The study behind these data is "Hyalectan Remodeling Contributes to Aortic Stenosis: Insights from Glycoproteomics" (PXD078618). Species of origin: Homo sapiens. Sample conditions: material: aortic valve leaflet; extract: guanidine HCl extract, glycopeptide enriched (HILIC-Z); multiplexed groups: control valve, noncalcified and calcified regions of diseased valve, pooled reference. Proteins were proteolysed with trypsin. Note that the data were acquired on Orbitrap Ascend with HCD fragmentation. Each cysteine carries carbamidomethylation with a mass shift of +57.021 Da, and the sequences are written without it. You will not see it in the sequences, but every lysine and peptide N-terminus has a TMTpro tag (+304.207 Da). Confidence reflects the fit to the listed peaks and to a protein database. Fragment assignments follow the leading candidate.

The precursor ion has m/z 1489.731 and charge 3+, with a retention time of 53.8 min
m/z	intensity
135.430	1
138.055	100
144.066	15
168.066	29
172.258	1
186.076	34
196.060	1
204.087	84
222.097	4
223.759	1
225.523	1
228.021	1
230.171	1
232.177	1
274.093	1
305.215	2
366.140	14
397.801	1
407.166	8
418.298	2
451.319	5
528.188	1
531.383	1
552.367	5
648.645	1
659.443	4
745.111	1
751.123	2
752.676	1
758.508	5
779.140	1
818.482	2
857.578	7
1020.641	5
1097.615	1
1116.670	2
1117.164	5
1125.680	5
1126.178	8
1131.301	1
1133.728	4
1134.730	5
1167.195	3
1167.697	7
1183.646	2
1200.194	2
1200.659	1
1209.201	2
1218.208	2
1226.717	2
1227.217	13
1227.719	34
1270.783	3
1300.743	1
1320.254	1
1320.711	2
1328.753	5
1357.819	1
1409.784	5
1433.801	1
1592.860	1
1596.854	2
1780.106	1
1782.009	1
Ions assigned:
138.055 → oxonium HexNAc fragment
144.066 → oxonium HexNAc fragment
168.066 → oxonium HexNAc-2H2O
186.076 → oxonium HexNAc-H2O
204.087 → oxonium HexNAc
305.215 → tag ion
366.140 → oxonium HexHexNAc
418.298 → b1
451.319 → y1
528.188 → oxonium Hex2HexNAc
531.383 → b2
552.367 → y2
659.443 → b3
758.508 → b4
818.482 → Y1 3+
857.578 → b5
1020.641 → b6
1125.680 → Y0 2+
1126.178 → Y0 2+ isotope
1133.728 → b7
1134.730 → b7 isotope
1227.217 → Y1 2+
1227.719 → Y1 2+ isotope
1270.783 → b8
1328.753 → Y2 2+
1357.819 → b9
1409.784 → Y3 2+
1782.009 → b13-H2O
ID: LLQVVYLHSNNITK plus an N-glycan near 2216 Da; its composition is open, taking the precursor as the M+1 isotope peak, 90%